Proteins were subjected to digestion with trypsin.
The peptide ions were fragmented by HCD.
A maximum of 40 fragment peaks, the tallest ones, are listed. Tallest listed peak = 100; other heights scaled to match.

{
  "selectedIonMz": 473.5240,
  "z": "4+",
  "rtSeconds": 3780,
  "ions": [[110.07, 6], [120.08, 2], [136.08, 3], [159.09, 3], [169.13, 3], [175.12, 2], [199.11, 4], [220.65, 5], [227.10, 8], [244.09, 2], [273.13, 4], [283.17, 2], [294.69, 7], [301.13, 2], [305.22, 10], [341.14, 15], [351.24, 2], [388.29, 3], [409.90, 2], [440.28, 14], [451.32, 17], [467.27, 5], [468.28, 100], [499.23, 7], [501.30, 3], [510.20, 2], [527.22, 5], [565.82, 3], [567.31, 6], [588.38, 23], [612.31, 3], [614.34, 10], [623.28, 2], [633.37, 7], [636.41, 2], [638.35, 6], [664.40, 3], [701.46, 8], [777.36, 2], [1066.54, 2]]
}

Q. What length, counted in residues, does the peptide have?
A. It contains 10 residues.

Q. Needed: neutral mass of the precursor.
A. The m/z less the proton mass (1.00728), all multiplied by 4, is 1890.067 Da.

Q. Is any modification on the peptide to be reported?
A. Yes; a TMTpro tag on the N-terminus and a TMTpro tag on K10.

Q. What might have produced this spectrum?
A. (tmtpro)-YPVPENWLHK(tmtpro), 0.99

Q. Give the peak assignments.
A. 110.07 H immonium, 136.08 Y immonium, 159.09 W immonium, 199.11 int(PE-CO), 227.10 int(PE), 244.09 int(EN), 273.13 int(NW-CO), 294.69 y2++, 301.13 int(NW), 305.22 whole tag, 341.14 int(PEN), 351.24 y3++, 409.90 y7+++, 440.28 a1, 451.32 y1, 468.28 b1, 501.30 y5++, 527.22 int(PENW), 565.82 y6++, 588.38 y2, 614.34 y7++, 636.41 a3, 664.40 b3, 701.46 y3, 777.36 int(PENWLH)

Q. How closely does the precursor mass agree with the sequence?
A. Calculated m/z 473.5235 implies an error of +1.1 ppm.

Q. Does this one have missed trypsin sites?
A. None present.

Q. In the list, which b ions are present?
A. b1 and b3.